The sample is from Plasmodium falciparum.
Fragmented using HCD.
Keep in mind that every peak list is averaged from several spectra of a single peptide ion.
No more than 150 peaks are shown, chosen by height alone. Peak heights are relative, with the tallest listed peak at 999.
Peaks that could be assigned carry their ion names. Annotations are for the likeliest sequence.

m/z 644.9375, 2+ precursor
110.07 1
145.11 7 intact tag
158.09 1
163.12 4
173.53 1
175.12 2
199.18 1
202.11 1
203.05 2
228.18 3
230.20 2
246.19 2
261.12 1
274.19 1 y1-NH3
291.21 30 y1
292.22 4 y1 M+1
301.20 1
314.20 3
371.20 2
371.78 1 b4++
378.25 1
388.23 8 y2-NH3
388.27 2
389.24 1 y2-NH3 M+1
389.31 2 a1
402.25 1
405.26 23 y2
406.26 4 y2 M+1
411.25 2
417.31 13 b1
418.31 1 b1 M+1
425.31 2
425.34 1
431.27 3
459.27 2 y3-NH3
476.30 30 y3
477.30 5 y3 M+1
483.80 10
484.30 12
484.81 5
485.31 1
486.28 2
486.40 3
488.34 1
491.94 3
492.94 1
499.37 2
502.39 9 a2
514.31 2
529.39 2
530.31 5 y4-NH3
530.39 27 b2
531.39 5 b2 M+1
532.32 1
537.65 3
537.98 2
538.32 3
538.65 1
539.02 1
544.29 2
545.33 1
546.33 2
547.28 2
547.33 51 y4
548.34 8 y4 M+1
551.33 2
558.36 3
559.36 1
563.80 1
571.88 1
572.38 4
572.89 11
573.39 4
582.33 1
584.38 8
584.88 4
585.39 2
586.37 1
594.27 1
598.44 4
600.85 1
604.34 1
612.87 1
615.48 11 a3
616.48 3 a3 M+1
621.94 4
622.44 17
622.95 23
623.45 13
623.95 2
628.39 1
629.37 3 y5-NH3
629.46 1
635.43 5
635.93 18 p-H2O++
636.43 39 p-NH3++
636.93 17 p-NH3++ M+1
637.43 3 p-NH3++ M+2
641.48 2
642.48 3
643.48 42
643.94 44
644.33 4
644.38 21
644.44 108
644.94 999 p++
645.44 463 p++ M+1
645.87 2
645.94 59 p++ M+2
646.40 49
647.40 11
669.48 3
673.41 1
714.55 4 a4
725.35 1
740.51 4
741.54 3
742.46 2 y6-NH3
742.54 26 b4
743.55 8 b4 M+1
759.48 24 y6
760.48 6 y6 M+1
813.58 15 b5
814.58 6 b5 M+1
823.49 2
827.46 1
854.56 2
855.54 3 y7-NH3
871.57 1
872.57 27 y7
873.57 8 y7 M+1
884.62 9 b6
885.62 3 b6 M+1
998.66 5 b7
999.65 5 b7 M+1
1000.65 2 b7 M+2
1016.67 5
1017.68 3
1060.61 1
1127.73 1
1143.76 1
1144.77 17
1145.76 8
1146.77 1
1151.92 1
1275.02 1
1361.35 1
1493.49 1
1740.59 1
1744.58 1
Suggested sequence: (itraq4)-K(itraq4)LIVAANK(itraq4) (99%)
Modifications: an iTRAQ 4-plex tag on the N-terminus, an iTRAQ 4-plex tag on K1 and an iTRAQ 4-plex tag on K8
Intensity explained: 78%
Stretches of unproven order: I3-V4